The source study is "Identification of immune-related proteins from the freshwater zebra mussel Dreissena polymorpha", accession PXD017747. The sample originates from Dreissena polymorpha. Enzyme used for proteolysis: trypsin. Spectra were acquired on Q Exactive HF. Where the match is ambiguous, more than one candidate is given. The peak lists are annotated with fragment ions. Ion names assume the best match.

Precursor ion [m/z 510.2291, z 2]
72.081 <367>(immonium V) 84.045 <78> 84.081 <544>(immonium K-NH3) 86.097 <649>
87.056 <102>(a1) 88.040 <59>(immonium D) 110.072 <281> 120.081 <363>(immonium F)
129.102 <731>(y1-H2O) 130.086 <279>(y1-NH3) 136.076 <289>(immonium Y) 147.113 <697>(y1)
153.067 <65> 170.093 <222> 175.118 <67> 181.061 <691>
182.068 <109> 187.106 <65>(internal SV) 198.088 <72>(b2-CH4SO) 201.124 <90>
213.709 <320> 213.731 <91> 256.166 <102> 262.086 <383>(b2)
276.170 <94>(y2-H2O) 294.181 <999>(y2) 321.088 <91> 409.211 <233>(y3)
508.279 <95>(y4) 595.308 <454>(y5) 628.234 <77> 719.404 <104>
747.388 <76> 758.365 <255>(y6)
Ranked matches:
- NM(+15.99)YSVDFK: very strong
Chemical formula: C45H66N10O15S; Calculated mass: 1018.4430 Da; Precursor mass error: +0.7 ppm; Intensity explained: 66%; Bond coverage: 6 of 7; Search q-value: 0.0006; Protein match: Transglutaminase-like domain-containing protein (DPMN_165243, A0A9D4EVQ6); Observed mass: 1018.444 Da; Residues the ladder does not order: N1-M2